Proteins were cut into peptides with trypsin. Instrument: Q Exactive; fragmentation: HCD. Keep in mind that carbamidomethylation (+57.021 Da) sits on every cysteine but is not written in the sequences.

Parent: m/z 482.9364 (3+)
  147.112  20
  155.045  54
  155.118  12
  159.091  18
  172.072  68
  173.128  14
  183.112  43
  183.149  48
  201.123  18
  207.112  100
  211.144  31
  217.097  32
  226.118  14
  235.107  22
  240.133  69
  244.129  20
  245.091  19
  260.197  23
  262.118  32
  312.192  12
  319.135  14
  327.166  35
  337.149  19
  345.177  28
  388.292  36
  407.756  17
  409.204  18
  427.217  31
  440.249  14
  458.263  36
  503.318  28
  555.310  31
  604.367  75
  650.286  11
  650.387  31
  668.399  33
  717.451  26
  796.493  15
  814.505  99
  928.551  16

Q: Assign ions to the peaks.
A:
mz,ion
147.11,y1 +K
260.20,y2 +L
388.29,y3 +K
503.32,y4 +D
604.37,y5 +T
717.45,y6 +L
814.51,y7 +P
407.76,y7^2+
928.55,y8 +N
172.07,b2 +GN
796.49,y7-H2O
155.05,b2-NH3
312.19,int PLT
327.17,int TDK-H2O
345.18,int TDK
427.22,int PLTD
458.26,int LTDK
555.31,int PLTDK
668.40,int PLTDKL

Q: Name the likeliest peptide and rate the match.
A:
  GNLSFNPLTDKLK 0.99

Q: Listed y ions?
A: y1, y2, y3, y4, y5, y6, y7 and y8.

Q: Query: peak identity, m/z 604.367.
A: m/z 604.367 is assigned as y5, that is, the last 5 residues (TDKLK), charge 1+.

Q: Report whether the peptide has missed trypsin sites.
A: Yes, 1; the enzyme did not cut after K11.